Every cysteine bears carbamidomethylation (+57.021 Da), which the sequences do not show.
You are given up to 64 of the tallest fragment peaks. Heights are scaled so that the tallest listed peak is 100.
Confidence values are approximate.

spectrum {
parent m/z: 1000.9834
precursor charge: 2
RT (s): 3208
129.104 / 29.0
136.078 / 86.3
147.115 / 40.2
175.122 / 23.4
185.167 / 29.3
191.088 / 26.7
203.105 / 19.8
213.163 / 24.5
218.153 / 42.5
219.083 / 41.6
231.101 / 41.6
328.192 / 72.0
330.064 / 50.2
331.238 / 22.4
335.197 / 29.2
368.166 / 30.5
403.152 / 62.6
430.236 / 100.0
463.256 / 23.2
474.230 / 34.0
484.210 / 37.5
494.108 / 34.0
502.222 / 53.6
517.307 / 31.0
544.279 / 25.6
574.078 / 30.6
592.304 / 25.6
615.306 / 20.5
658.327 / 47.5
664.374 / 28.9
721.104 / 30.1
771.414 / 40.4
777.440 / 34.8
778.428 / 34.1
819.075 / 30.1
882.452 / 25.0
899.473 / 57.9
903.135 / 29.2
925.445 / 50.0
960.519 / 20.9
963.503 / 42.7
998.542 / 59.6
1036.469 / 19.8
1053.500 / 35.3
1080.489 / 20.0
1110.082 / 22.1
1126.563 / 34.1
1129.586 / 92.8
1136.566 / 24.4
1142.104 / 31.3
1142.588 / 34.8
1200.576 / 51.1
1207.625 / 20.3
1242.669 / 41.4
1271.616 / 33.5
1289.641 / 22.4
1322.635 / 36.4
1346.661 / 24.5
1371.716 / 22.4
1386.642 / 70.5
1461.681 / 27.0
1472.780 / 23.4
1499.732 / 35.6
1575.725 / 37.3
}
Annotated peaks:
147.115 y1+ +K
335.197 y3+ +TS
463.256 y4+ +Q
592.304 y5+ +E
925.445 y8+ +SM[Oxidation]V
1053.500 y9+ +Q
1200.576 y10+ +F
1271.616 y11+ +A
1386.642 y12+ +D
1499.732 y13+ +I
231.101 b2+ +TE
403.152 b4+ +GD
502.222 b5+ +V
615.306 b6+ +I
129.104 y1-H2O+
1036.469 y9-NH3+
1322.635 y12-CH4SO+
484.210 b5-H2O+
203.105 a2+
474.230 a5+
Proposed peptide: TEGDVIDAFQSM[Oxidation]VEQTSK, probability 0.90
Elemental formula: C83H133N21O34S
Calculated mass: 1999.9045 Da
Share of listed intensity explained: 31%
Backbone bonds with an ion: 12 of 17
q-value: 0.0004
Protein match: UDP-N-acetylmuramate--L-alanine ligase (murC, A0A1D2KZZ0)
Likely co-fragmented peptide: VIDVNNGYYGEGPFSTIR, 2+, precursor 1001.00. Ions: y1+ 175.122, b2+ 213.163, b3+ 328.192, y7+ 777.440, y9+ 963.503, y10+ 1126.563, y11+ 1289.641, y12+ 1346.661

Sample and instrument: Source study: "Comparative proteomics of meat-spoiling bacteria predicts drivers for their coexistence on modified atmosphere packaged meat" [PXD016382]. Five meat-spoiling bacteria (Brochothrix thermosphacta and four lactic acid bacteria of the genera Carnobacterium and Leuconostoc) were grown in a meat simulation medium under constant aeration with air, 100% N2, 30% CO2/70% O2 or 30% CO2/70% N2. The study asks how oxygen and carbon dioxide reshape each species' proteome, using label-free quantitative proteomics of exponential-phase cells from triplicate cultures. The sample: material: bacterial cells; medium: meat simulation medium; time: exponential growth phase. Protease used: trypsin. The fragmentation method was HCD, and the measurements were made on Q Exactive HF-X.